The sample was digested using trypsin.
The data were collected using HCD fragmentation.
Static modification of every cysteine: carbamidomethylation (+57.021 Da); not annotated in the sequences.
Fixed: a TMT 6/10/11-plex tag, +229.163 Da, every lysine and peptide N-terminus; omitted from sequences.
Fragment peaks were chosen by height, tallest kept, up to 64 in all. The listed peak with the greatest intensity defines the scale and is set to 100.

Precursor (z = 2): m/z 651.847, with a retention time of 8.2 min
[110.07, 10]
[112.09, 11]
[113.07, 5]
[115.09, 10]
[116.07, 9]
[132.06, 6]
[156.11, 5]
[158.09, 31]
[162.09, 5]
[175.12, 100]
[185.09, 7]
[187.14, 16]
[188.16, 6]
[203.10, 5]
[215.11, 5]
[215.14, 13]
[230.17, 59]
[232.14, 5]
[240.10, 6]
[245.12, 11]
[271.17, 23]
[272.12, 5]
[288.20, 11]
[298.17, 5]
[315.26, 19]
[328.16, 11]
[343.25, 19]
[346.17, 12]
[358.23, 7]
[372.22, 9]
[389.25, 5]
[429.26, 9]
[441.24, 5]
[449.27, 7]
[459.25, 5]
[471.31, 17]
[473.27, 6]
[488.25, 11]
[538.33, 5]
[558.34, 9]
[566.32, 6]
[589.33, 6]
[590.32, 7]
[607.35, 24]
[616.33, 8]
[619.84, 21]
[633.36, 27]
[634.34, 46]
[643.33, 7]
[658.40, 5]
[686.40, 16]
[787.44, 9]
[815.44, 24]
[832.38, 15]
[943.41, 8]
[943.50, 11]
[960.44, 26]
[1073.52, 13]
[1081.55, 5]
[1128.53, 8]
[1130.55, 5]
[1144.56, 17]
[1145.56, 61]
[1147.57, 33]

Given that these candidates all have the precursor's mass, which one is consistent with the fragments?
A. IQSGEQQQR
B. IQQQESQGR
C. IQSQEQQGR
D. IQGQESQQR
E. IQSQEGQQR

Best fit: C
The matched b and y ions number 6 for A, 7 for B, 11 for C, 5 for D and 9 for E.

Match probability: 99%
Ion assignments:
ion	m/z
Imm-R-NH3	112.09
y1-NH3	158.09
y1	175.12
y2-NH3	215.11
tag ion	230.17
y2	232.14
a1	315.26
b1	343.25
b2	471.31
y4	488.25
b3	558.34
precursor-NH3++	643.33
a4	658.40
b4	686.40
a5	787.44
b5	815.44
y7	832.38
y8-NH3	943.41
b6	943.50
y8	960.44